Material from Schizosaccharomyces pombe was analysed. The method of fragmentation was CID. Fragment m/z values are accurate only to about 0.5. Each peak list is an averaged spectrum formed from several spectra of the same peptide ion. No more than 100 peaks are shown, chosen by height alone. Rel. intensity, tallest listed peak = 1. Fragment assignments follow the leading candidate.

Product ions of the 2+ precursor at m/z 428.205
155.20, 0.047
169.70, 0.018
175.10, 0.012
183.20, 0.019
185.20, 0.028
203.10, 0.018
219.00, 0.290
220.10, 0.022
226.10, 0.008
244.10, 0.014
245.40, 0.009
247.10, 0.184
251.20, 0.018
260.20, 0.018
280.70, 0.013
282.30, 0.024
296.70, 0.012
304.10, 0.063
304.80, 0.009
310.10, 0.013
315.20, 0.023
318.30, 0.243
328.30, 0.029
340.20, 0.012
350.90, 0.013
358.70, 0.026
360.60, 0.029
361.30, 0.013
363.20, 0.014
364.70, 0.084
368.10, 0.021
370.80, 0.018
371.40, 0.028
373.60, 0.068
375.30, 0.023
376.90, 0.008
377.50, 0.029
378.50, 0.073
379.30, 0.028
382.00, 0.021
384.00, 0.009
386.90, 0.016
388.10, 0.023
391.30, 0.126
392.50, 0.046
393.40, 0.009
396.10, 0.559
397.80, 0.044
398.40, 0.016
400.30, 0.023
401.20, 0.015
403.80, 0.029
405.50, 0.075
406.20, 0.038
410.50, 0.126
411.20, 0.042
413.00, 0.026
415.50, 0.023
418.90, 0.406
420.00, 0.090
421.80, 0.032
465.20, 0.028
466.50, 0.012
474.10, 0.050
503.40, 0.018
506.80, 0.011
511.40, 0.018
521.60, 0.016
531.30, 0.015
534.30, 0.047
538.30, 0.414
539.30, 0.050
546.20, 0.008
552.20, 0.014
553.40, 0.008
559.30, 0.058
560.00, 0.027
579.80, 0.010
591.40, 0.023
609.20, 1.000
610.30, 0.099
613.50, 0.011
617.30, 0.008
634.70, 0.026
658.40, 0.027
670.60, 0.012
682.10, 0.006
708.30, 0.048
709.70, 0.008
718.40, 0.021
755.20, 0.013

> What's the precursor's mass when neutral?
854.395 Da = 2 × (m/z − 1.00728).

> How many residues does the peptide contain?
Peptide length = 7 residues.

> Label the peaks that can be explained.
y2 (304.10), y3 (391.30), y4 (538.30), y5 (609.20), y6 (708.30), b2 (247.10), b3 (318.30), b4 (465.20), b5-H2O (534.30), a2 (219.00), precursor-H2O++ (418.90), y4 M+1 (539.30), y5 M+1 (610.30)

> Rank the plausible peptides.
M(ox)VAFSER
Probability: 99%
Competing matches: none

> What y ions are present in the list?
y2, y3, y4, y5 and y6.

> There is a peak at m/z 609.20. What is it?
The peak at m/z 609.20 is y5: the last 5 residues (AFSER), charge 1+.